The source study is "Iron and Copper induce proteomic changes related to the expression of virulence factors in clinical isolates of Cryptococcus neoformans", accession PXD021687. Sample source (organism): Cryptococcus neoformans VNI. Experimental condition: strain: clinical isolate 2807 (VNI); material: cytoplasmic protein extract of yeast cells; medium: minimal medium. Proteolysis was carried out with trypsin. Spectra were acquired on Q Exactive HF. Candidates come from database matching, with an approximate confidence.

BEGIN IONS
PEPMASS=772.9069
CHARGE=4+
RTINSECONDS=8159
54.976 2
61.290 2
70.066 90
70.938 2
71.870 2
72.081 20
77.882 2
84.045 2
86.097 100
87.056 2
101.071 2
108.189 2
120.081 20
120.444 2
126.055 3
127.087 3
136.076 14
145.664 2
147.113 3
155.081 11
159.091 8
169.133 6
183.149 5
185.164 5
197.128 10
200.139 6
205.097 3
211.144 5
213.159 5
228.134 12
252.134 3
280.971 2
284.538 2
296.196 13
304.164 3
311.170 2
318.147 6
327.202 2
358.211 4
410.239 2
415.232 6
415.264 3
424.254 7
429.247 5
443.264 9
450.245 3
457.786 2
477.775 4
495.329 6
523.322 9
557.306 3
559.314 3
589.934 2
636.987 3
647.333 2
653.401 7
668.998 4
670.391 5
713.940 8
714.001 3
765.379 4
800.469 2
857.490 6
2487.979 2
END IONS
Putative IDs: {"GGIPVVFPIFGPPPPSPPEYASLGQHGFAR": "60%", "other": "40%"}
Neutral mass: 3087.598 Da
Ions assigned: 70.07 = imm. P; 72.08 = imm. V; 84.05 = imm. E-H2O; 86.10 = imm. L/I; 87.06 = a2; 101.07 = imm. Q; 120.08 = imm. F; 127.09 = internal-GP-CO; 136.08 = imm. Y; 155.08 = internal-GP; 169.13 = internal-PV-CO; 183.15 = internal-IP-CO; 197.13 = internal-PV; 200.14 = a3; 205.10 = internal-FG; 211.14 = internal-IP; 228.13 = b3; 252.13 = internal-GPP; 296.20 = internal-PVV; 358.21 = internal-FPI; 415.23 = internal-PIFG; 424.25 = b5; 443.26 = internal-PVVF; 450.25 = y4; 495.33 = a6; 523.32 = b6; 653.40 = internal-PVVFPI; 669.00 = y19^3+; 670.39 = b7; 765.38 = y14^2+